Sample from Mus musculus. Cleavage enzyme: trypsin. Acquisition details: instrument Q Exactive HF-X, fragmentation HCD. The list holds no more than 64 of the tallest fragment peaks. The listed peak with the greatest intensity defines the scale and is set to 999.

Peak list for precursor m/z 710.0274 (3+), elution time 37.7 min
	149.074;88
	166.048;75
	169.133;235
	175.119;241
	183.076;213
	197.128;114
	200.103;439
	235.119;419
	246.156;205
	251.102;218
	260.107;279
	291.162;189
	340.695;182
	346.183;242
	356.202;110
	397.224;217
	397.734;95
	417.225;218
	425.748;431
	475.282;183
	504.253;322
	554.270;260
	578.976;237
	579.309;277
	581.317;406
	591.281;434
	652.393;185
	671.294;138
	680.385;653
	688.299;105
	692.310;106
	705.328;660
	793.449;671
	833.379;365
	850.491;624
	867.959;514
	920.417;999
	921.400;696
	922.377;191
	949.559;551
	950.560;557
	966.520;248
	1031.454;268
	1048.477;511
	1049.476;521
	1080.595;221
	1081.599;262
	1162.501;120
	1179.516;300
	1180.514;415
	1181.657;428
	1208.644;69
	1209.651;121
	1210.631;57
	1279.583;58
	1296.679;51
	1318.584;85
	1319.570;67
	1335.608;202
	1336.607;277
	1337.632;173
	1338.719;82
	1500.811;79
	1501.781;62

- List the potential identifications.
  QRAPQVIGVMQSQNSSAGNR, 99%

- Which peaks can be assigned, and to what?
  y9 at 920.417 | y7 at 705.328 | b6 at 680.385 | b8 at 850.491 | b9 13C at 950.560 | b9 at 949.559 | y10 13C at 1049.476 | y10 at 1048.477 | y6 at 591.281 | b8++ at 425.748 | y11 13C at 1180.514 | b5 at 581.317 | y8 at 833.379 | y5 at 504.253 | y11 at 1179.516 | internal MQ at 260.107 | y13 13C at 1336.607 | y10-NH3 at 1031.454 | b10 13C at 1081.599 | y3 at 346.183 | y1 at 175.119 | b10 at 1080.595 | y4 at 417.225 | y13 at 1335.608 | b5++ at 291.162 | a6 at 652.393 | b9++ at 475.282 | b6++ at 340.695 | y11-NH3 at 1162.501 | b3 at 356.202 | y7-NH3 at 688.299 | y13-NH3 at 1318.584

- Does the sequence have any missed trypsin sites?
  1 missed: after R2.

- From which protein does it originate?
  Cleavage and polyadenylation specificity factor subunit 4 (Cpsf4, E0CXT7), residues 216 to 235.